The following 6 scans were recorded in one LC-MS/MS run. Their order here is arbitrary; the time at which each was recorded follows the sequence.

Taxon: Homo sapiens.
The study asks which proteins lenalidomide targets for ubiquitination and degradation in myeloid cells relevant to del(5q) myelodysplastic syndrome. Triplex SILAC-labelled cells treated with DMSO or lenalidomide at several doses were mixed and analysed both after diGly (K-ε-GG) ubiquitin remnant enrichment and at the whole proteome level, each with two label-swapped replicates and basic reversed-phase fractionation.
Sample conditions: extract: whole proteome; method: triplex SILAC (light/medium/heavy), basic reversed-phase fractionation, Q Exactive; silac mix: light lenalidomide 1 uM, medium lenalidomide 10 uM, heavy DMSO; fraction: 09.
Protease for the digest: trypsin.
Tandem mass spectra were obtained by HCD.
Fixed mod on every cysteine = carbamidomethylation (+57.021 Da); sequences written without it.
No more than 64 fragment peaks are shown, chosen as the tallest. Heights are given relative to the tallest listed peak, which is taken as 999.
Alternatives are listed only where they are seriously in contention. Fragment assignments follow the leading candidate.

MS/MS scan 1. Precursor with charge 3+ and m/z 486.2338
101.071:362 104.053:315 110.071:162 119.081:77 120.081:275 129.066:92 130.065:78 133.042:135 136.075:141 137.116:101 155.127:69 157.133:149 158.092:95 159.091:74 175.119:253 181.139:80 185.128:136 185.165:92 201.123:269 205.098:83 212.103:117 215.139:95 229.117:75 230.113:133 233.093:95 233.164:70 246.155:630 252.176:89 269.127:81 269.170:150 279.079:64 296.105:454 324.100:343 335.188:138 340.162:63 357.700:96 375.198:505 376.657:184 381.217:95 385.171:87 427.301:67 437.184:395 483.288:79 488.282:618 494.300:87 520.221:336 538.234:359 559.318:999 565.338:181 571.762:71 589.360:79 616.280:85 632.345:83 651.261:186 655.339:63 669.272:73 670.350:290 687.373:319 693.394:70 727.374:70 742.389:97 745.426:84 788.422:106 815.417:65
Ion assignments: 101.071 [imm(Q)]; 104.053 [imm(M)]; 133.042 [a1]; 136.075 [imm(Y)]; 157.133 [internal AL-CO]; 158.092 [y1-NH3]; 175.119 [y1]; 185.128 [internal AL]; 205.098 [internal TM-CO]; 212.103 [internal TQ-H2O]; 215.139 [internal LT]; 230.113 [internal TQ]; 233.093 [internal TM]; 246.155 [y2]; 296.105 [a2]; 324.100 [b2]; 335.188 [y6-H2O^2+]; 375.198 [y3]; 437.184 [b3]; 488.282 [y4]; 520.221 [b4-H2O]; 538.234 [b4]; 559.318 [y5]; 651.261 [b5-H2O]; 669.272 [b5]; 670.350 [y6-NH3]; 687.373 [y6]; 788.422 [y7]
Sequences that fit:
1. CYLTMTQALEAR	99%
Retention time: 61.2 min

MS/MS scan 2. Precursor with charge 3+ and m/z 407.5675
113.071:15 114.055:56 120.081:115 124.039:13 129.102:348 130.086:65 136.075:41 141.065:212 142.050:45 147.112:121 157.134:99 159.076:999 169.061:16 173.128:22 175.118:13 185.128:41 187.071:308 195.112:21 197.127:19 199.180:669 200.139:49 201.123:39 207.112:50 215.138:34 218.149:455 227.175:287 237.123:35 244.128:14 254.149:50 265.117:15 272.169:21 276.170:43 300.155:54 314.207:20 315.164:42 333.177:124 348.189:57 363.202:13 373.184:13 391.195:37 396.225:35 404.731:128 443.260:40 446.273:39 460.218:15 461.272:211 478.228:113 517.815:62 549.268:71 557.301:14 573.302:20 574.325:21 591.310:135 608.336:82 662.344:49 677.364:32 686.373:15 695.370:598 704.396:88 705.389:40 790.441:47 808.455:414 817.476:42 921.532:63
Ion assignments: 120.081 [imm(F)]; 129.102 [y1-H2O]; 130.086 [y1-NH3]; 147.112 [y1]; 157.134 [internal AL-CO]; 159.076 [a2]; 169.061 [b2-H2O]; 185.128 [internal AL]; 187.071 [b2]; 199.180 [internal LL-CO]; 200.139 [y2-H2O]; 201.123 [y2-NH3]; 218.149 [y2]; 227.175 [internal LL]; 244.128 [internal KD]; 276.170 [internal FK]; 300.155 [b3]; 314.207 [internal LLS]; 315.164 [y3-H2O]; 333.177 [y3]; 348.189 [y6^2+]; 363.202 [internal SFK]; 391.195 [internal FKD]; 404.731 [y7^2+]; 443.260 [y4-H2O]; 461.272 [y4]; 478.228 [internal SFKD]; 517.815 [y9^2+]; 591.310 [y5-NH3]; 608.336 [y5]; 677.364 [y6-H2O]; 695.370 [y6]; 790.441 [y7-H2O]; 808.455 [y7]; 921.532 [y8]
Sequences that fit:
1. DALLLSFKDAK	99%
Retention time: 59.2 min

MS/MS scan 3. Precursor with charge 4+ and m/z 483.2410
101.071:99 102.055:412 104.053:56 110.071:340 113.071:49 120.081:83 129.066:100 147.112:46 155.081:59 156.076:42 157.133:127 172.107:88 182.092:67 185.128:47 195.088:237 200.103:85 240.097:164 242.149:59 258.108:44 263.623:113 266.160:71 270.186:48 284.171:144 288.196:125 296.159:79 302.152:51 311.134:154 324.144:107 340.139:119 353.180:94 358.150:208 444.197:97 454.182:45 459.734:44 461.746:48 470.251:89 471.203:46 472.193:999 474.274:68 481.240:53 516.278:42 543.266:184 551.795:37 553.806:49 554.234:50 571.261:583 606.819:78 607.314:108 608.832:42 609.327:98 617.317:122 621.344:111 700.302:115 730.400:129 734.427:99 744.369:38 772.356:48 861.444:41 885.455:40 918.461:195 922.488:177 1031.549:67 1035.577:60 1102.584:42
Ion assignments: 101.071 [imm(Q)]; 102.055 [imm(E)]; 104.053 [imm(M)]; 110.071 [imm(H)]; 120.081 [imm(F)]; 147.112 [y1]; 157.133 [internal AL-CO]; 172.107 [internal QA-CO]; 185.128 [internal AL]; 195.088 [b2]; 200.103 [internal QA]; 240.097 [internal EQ-H2O]; 242.149 [internal ALG]; 258.108 [internal EQ]; 266.160 [y2-H2O]; 284.171 [y2]; 302.152 [internal LGM]; 324.144 [internal WH]; 340.139 [b3-H2O]; 358.150 [b3]; 444.197 [a4]; 454.182 [b4-H2O]; 459.734 [y7^2+]; 470.251 [y3]; 472.193 [b4]; 516.278 [y8^2+]; 543.266 [a5]; 551.795 [y9^2+]; 554.234 [b5-NH3]; 571.261 [b5]; 607.314 [y10-NH3^2+]; 617.317 [y4]; 700.302 [b6]; 730.400 [y5]; 861.444 [y6]; 918.461 [y7]; 1031.549 [y8]; 1102.584 [y9]
Sequences that fit:
1. HGYNVEQALGMLFWHK	99%
Retention time: 86.3 min

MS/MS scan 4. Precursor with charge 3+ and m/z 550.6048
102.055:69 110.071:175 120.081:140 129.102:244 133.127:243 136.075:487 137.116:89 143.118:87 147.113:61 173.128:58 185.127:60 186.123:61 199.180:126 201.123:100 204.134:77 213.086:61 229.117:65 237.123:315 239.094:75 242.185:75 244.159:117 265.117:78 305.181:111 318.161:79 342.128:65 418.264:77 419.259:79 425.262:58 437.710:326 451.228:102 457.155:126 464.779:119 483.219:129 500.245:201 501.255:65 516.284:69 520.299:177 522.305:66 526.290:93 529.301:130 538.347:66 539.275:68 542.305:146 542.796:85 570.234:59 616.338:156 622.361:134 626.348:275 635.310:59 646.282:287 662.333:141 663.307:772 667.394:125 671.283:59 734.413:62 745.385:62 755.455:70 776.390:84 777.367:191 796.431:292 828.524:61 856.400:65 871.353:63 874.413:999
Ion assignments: 102.055 [imm(E)]; 120.081 [b2-H2O^2+]; 129.102 [y1-H2O]; 136.075 [imm(Y)]; 147.113 [y1]; 186.123 [y2-H2O]; 201.123 [y4-NH3^2+]; 204.134 [y2]; 213.086 [internal PD]; 229.117 [internal DL]; 305.181 [y3]; 342.128 [internal PDE]; 418.264 [y4]; 437.710 [y8^2+]; 457.155 [internal PDED]; 483.219 [b4-NH3]; 500.245 [b4]; 635.310 [a5]; 646.282 [b5-NH3]; 662.333 [y6]; 663.307 [b5]; 671.283 [internal PDEDLT]; 776.390 [b6]; 777.367 [y7]; 856.400 [y8-H2O]; 874.413 [y8]
Sequences that fit:
1. KQENYIPDEDLTGK	99%
Retention time: 41.1 min

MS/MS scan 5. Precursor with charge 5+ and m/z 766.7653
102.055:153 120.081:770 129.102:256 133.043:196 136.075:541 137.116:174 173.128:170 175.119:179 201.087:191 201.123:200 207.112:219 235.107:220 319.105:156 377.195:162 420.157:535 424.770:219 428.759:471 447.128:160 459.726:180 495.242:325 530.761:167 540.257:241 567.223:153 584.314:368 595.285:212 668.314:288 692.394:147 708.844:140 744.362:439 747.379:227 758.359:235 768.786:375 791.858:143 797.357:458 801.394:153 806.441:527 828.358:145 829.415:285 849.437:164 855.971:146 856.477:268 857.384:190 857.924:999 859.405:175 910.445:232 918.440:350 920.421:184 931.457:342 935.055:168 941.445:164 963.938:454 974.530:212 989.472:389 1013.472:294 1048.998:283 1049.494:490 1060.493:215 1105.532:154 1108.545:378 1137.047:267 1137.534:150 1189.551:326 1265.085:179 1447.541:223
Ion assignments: 102.055 [imm(E)]; 133.043 [imm(C(cam))]; 136.075 [imm(Y)]; 175.119 [y1]; 319.105 [internal SCA]; 377.195 [y3]; 459.726 [b9^2+]; 495.242 [b10^2+]; 530.761 [b11^2+]; 540.257 [y4]; 584.314 [b5]; 595.285 [b12^2+]; 668.314 [y5]; 747.379 [b6]; 791.858 [y13^2+]; 797.357 [y6]; 910.445 [y7]; 918.440 [b9]; 920.421 [y15^2+]; 963.938 [y16^2+]; 989.472 [b10]; 1013.472 [y17^2+]; 1048.998 [y18^2+]; 1049.494 [y18^2+ isotope]; 1105.532 [y19^2+]; 1108.545 [y9]; 1189.551 [b12]
Sequences that fit:
1. DNRVVYGGGAAEISCALAVSQEADKCPTLEQYAMR	99%
Retention time: 79.7 min

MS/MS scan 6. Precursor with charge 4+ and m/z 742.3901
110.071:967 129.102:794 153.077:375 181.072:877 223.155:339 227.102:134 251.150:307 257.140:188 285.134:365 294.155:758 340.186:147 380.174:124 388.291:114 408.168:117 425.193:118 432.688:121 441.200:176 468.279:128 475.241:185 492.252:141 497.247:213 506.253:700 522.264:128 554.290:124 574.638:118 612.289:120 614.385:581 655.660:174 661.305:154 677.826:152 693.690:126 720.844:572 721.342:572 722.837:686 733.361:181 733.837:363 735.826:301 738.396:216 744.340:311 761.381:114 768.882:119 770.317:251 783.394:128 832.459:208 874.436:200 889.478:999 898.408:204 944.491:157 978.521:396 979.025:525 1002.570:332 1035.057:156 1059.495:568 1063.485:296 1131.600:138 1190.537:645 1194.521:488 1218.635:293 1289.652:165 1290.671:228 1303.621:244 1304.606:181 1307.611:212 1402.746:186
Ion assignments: 110.071 [imm(H)]; 129.102 [y1-H2O]; 257.140 [a2]; 285.134 [b2]; 340.186 [internal PEL]; 388.291 [y3]; 441.200 [b8-NH3^2+]; 468.279 [internal PELK]; 497.247 [b9-H2O^2+]; 506.253 [b9^2+]; 522.264 [b14^3+]; 554.290 [internal PDNKV]; 612.289 [b11^2+]; 614.385 [y5]; 655.660 [b18^3+]; 733.361 [b13^2+]; 770.317 [b7]; 832.459 [y7]; 889.478 [y8]; 898.408 [b8]; 978.521 [y18^2+]; 979.025 [y18^2+ isotope]; 1002.570 [y9]; 1035.057 [y19^2+]; 1131.600 [y10]; 1218.635 [y11]; 1289.652 [y12]; 1402.746 [y13]
Sequences that fit:
1. HFEANNGKLPDNKVIASELGSMPELKK	99%
Retention time: 59.1 min